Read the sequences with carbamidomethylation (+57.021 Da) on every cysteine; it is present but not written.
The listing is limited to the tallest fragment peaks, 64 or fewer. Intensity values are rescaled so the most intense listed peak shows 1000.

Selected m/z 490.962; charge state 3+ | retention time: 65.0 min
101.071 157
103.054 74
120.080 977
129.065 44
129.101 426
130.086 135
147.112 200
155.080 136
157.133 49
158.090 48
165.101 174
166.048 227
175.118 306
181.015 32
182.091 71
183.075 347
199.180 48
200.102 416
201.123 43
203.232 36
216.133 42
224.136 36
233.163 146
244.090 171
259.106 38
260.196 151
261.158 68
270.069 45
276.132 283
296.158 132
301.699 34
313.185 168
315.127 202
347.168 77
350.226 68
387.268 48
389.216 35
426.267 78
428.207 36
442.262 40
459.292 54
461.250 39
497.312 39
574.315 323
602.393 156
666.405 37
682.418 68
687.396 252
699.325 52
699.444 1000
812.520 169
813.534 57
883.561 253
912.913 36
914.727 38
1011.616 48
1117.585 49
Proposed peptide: AQLFQALPSKLVR
Reliability: very strong, 99%
Alternatives: none
Modifications: none | Bond coverage: 9 of 12 | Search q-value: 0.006 | Order not fixed by the main ion series: A1-Q2, S9-K10, L11-V12
Annotation: 699.44 -> y6; 120.08 -> imm. F; 200.10 -> b2; 183.08 -> b2-NH3; 175.12 -> y1; 276.13 -> int. FQ; 883.56 -> y8; 812.52 -> y7; 313.19 -> b3; 101.07 -> imm. Q; 602.39 -> y5; 233.16 -> int. LF-CO; 296.16 -> b3-NH3; 426.27 -> int. LPSK; 347.17 -> int. FQA; 182.09 -> b2-H2O; 261.16 -> int. LF; 350.23 -> y6++; 682.42 -> y6-NH3; 387.27 -> y3; 1011.62 -> y9; 158.09 -> y1-NH3; 216.13 -> int. SK; 497.31 -> y9-H2O++; 389.22 -> int. QLF; 301.70 -> y5++

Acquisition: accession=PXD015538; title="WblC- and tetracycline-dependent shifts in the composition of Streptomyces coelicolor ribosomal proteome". Source species: Streptomyces coelicolor A3(2). The sample: strain: A3(2); material: 70S ribosome fraction; genotype: wild type; treatment: untreated. The protein sample was treated with trypsin for digestion. These are HCD spectra acquired on Q Exactive.